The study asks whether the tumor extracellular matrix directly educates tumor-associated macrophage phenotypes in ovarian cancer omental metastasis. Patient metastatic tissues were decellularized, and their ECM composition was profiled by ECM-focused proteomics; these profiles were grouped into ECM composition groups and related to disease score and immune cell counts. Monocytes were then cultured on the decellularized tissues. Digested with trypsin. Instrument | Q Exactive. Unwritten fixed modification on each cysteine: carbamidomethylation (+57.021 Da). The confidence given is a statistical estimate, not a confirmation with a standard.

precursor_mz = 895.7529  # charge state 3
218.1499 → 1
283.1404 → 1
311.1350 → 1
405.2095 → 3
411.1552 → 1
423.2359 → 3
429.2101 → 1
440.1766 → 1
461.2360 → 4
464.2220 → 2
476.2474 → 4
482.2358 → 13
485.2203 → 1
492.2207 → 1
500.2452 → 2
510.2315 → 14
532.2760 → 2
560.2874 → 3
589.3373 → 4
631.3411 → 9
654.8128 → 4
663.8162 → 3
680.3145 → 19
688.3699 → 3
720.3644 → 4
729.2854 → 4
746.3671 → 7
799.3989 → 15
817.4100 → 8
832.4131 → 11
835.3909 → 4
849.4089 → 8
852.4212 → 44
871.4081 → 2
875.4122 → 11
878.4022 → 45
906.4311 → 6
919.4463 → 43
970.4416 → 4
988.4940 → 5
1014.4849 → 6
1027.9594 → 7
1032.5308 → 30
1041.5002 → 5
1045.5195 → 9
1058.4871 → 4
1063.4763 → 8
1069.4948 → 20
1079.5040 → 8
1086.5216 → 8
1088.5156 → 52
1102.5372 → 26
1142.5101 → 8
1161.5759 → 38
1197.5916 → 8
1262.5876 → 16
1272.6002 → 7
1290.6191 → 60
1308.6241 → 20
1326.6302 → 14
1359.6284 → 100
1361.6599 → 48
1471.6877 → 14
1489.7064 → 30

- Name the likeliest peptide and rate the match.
  VTDGHPLEGYKEPCGGLEDAVNEAK (99%)

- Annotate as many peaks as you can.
  y2: 218.1499
y4: 461.2360
a5: 482.2358
int(PCGGL): 485.2203
b5-H2O: 492.2207
b5: 510.2315
y6: 631.3411
b12-H2O++: 654.8128
b12++: 663.8162
y13++: 680.3145
int(PLEGYK): 688.3699
b7: 720.3644
y7: 746.3671
b8: 849.4089
y8: 875.4122
b9: 906.4311
b18++: 970.4416
y9: 988.4940
b19++: 1027.9594
a10: 1041.5002
y10: 1045.5195
b20++: 1063.4763
b10: 1069.4948
y20-H2O++: 1079.5040
y20++: 1088.5156
y11: 1102.5372
b11: 1197.5916
b12-H2O: 1308.6241
b12: 1326.6302
y13: 1359.6284

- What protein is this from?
  Collagen alpha-1(VI) chain (COL6A1, P12109), residues 156 to 180.

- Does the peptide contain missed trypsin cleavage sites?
  Number missed: 1, directly after K11.

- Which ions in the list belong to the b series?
  b5, b7, b8, b9, b10, b11, b12, b18, b19 and b20.